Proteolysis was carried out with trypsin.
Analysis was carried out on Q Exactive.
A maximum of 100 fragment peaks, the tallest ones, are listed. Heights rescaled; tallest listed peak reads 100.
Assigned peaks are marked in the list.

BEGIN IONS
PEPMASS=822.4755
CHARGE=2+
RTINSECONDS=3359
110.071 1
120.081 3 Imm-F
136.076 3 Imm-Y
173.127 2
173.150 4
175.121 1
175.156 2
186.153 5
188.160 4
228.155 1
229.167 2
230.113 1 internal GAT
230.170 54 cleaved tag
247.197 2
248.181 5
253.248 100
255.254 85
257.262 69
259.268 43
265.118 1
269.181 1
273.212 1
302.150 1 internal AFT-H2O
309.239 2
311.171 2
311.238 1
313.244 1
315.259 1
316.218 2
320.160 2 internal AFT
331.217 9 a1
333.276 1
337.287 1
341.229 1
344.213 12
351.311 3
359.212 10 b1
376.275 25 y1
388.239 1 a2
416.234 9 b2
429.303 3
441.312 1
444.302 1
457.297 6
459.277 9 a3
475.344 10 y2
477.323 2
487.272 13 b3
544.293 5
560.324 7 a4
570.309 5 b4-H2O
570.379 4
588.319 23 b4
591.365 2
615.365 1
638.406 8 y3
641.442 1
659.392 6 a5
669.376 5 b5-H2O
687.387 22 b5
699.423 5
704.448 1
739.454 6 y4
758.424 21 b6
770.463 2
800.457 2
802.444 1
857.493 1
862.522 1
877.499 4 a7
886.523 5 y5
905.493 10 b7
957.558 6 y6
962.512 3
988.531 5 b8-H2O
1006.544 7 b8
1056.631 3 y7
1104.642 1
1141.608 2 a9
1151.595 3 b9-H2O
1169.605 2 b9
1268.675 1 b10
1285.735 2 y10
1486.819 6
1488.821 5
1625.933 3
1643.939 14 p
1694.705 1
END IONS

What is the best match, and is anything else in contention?
(tmt)-EGATVAFTYVK(tmt)
P(correct): 0.99

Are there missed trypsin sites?
Missed cleavages: none.

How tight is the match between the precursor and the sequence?
The error is +1.7 ppm, given a calculated m/z of 822.4741.

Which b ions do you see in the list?
b1, b2, b3, b4, b5, b6, b7, b8, b9 and b10.